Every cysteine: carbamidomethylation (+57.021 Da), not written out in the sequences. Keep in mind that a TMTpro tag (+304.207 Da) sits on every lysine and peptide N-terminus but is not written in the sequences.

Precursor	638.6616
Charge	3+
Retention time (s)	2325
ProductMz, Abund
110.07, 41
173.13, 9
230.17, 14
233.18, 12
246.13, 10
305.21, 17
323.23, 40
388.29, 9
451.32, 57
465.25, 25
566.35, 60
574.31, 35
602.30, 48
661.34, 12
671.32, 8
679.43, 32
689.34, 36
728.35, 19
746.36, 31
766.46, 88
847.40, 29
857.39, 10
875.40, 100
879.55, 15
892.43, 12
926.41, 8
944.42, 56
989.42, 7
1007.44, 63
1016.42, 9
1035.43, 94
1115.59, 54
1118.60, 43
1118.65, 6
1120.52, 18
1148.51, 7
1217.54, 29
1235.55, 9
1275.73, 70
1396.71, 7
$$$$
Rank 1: CHSGECISLDK, near certain, 99%
Modifications: only the fixed ones | Calculated mass: 1912.9632 Da | Intensity explained: 71%
Annotated peaks:
ion	m/z
y1	451.32
y2	566.35
y3	679.43
y4	766.46
y5	879.55
b1	465.25
b2	602.30
b3	689.34
b4	746.36
b5	875.40
b6	1035.43
b7	1148.51
b8	1235.55
b3-H2O	671.32
b4-H2O	728.35
b5-H2O	857.39
b8-H2O	1217.54
a2	574.31
a3	661.34
a5	847.40
a6	1007.44
a7	1120.52
imm. H	110.07
cleaved tag	305.21

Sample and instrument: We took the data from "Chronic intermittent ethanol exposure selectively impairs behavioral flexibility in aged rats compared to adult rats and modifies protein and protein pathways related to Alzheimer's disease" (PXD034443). Taxon: Rattus norvegicus. Sample conditions: material: hippocampus; time: aged (70 weeks old at start); tmt mix: ethanol gavage and water gavage rats; fraction: 21. Proteins were proteolysed with trypsin. The data come from Q Exactive HF.